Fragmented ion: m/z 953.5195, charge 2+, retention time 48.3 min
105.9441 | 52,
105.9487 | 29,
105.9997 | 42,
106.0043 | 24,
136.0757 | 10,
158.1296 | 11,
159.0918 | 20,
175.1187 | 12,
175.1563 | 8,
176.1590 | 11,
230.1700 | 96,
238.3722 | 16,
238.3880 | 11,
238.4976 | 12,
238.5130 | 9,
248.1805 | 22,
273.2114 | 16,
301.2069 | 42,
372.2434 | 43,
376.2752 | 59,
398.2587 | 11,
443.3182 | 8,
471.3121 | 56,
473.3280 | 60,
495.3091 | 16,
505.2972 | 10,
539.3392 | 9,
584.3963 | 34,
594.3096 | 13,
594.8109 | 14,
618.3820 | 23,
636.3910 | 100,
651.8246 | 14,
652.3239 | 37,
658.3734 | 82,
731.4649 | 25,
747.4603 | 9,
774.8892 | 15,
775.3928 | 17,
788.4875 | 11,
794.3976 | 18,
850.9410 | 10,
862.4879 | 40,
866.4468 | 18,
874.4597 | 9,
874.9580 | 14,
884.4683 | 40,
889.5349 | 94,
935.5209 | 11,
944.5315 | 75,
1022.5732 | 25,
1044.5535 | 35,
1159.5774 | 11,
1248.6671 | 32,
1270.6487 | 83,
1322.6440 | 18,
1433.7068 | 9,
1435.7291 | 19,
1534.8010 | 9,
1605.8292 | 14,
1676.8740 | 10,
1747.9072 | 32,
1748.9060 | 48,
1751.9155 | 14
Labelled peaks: 636.39 -> y3, 230.17 -> intact tag, 1270.65 -> b10, 473.33 -> y2, 376.28 -> y1, 471.31 -> b3, 372.24 -> b2, 301.21 -> b1, 862.49 -> b6, 1044.55 -> y7, 584.40 -> b4, 618.38 -> y3-18, 1435.73 -> y10, 1322.64 -> y9, 273.21 -> a1, 1605.83 -> y12, 1159.58 -> y8, 136.08 -> immonium Y, 747.46 -> b5, 1534.80 -> y11, 1433.71 -> b11, 443.32 -> a3
Candidates, best first:
  [TMT6plex]-AAVLYDIASDYPK[TMT6plex] with a sodium ion in place of a proton (+21.982 Da) (unlocalised): 90%
From protein: ABC transporter substrate-binding protein (DQK91_13695, A0A6P1ZF97); Protein positions: 166-178; Protein's organism: Oceanidesulfovibrio marinus; Neutral mass: 1905.024 Da

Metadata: Source species: Oceanidesulfovibrio marinus. The sample: run type: fraction series; strain: CS1; material: cells. The sample was digested using trypsin. Mass spectrometer: Q Exactive Plus. Fragmentation method: HCD.